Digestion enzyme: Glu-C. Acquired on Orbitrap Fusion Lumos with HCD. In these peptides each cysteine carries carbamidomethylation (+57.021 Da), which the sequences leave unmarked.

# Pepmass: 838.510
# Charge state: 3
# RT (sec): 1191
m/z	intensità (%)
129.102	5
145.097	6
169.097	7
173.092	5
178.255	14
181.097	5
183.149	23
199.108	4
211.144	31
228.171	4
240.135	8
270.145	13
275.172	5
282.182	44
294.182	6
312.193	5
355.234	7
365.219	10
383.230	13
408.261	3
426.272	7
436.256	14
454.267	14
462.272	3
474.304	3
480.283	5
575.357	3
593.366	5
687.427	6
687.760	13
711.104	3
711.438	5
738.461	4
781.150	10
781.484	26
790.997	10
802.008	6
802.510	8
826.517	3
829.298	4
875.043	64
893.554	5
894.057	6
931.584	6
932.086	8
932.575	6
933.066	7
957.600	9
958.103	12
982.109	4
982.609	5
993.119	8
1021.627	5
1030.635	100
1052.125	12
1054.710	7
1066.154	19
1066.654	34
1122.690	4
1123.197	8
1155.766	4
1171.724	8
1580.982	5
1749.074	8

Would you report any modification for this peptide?
No, none.

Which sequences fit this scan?
TAPLAPTIPAPAEKTPVKKKAKKAG
ID confidence: 99%

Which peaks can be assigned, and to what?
[(145.097, "a2"), (169.097, "int(AP)"), (173.092, "b2"), (181.097, "int(PT-H2O)"), (183.149, "int(PL-CO)"), (199.108, "int(PT)"), (211.144, "int(PL)"), (228.171, "int(VK)"), (240.135, "int(APA)"), (270.145, "b3"), (275.172, "y3"), (282.182, "int(APL)"), (294.182, "int(PTI-H2O)"), (312.193, "int(PTI)"), (355.234, "a4"), (365.219, "b4-H2O"), (383.230, "b4"), (426.272, "a5"), (436.256, "b5-H2O"), (454.267, "b5"), (474.304, "y5"), (480.283, "int(PLAPT)"), (593.366, "int(PLAPTI)"), (781.150, "y23(3+)"), (781.484, "y23(3+)+i"), (790.997, "y15(2+)"), (826.517, "y16(2+)"), (875.043, "y17(2+)"), (931.584, "y18(2+)"), (932.086, "y18(2+)+i"), (982.109, "y19(2+)"), (982.609, "y19(2+)+i"), (1021.627, "y20-H2O(2+)"), (1030.635, "y20(2+)"), (1054.710, "y10"), (1066.154, "y21(2+)"), (1066.654, "y21(2+)+i"), (1122.690, "y22(2+)"), (1123.197, "y22(2+)+i"), (1155.766, "y11"), (1580.982, "y15"), (1749.074, "y17")]